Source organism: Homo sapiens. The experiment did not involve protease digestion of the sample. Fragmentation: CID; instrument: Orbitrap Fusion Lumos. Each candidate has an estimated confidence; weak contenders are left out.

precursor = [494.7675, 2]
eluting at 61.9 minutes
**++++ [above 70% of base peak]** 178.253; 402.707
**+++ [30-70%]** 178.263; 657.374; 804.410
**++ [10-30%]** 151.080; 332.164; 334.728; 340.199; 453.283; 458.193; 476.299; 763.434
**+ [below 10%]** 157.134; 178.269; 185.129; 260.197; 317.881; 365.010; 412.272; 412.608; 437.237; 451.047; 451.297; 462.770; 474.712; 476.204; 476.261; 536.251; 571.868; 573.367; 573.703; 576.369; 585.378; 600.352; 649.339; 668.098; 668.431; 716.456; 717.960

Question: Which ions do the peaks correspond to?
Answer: 340.20 y3 | 453.28 y4 | 600.35 y5 | 657.37 y6 | 804.41 y7 | 402.71 y7^2 | 185.13 b2 | 332.16 b3 | 536.25 b5 | 649.34 b6 | 157.13 a2 | 462.77 p-CH4SO^2

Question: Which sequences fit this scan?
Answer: AIM[Oxidation]GFILAH
Probability correct: 99%